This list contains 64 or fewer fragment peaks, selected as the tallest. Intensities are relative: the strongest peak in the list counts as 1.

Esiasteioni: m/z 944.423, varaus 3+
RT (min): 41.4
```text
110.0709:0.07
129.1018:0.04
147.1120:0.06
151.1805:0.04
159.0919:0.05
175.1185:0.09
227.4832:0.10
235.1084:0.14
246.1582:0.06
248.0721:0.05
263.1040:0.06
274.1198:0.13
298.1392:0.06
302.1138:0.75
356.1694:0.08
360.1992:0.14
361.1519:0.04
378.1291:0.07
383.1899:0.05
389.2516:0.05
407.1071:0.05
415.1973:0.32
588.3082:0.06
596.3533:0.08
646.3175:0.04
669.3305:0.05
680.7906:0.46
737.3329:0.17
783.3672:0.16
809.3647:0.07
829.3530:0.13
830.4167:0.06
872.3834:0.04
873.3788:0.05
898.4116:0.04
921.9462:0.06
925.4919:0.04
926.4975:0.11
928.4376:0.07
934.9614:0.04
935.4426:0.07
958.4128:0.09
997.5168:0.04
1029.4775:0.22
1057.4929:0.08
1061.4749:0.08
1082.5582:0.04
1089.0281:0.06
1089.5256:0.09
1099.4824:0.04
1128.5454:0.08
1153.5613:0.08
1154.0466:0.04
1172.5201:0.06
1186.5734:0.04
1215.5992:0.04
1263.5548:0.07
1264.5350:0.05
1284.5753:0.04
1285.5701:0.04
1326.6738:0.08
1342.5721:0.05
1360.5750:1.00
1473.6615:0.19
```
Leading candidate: FAHPADSTMVDTNDNSVTVC(+57.02)MDYIK
Match confidence: 0.90
Intensity explained: 17%
Backbone bonds with an ion: 11 of 24
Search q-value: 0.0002
Taxon: Bos taurus
Fragment matches:
```text
110.0709:0.07 <imm(H)>
129.1018:0.04 <y1-H2O>
147.1120:0.06 <y1>
151.1805:0.04 <?>
159.0919:0.05 <?>
175.1185:0.09 <?>
227.4832:0.10 <?>
235.1084:0.14 <?>
246.1582:0.06 <?>
248.0721:0.05 <?>
263.1040:0.06 <?>
274.1198:0.13 <?>
298.1392:0.06 <?>
302.1138:0.75 <?>
356.1694:0.08 <b3>
360.1992:0.14 <?>
361.1519:0.04 <?>
378.1291:0.07 <?>
383.1899:0.05 <?>
389.2516:0.05 <?>
407.1071:0.05 <?>
415.1973:0.32 <?>
588.3082:0.06 <?>
596.3533:0.08 <?>
646.3175:0.04 <?>
669.3305:0.05 <y5>
680.7906:0.46 <?>
737.3329:0.17 <?>
783.3672:0.16 <?>
809.3647:0.07 <b8-H2O>
829.3530:0.13 <y6>
830.4167:0.06 <?>
872.3834:0.04 <?>
873.3788:0.05 <?>
898.4116:0.04 <?>
921.9462:0.06 <?>
925.4919:0.04 <?>
926.4975:0.11 <?>
928.4376:0.07 <y7>
934.9614:0.04 <?>
935.4426:0.07 <?>
958.4128:0.09 <b9>
997.5168:0.04 <?>
1029.4775:0.22 <y8>
1057.4929:0.08 <b10>
1061.4749:0.08 <?>
1082.5582:0.04 <?>
1089.0281:0.06 <?>
1089.5256:0.09 <?>
1099.4824:0.04 <?>
1128.5454:0.08 <y9>
1153.5613:0.08 <?>
1154.0466:0.04 <?>
1172.5201:0.06 <b11>
1186.5734:0.04 <?>
1215.5992:0.04 <?>
1263.5548:0.07 <?>
1264.5350:0.05 <?>
1284.5753:0.04 <?>
1285.5701:0.04 <?>
1326.6738:0.08 <?>
1342.5721:0.05 <y24 2+>
1360.5750:1.00 <?>
1473.6615:0.19 <?>
```

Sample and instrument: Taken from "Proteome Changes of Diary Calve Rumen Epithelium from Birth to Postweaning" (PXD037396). Sample species: Bos taurus. The sample: strain: Holstein; material: rumen epithelium. The proteins underwent trypsin digestion. Recorded with HCD fragmentation (instrument: Q Exactive HF).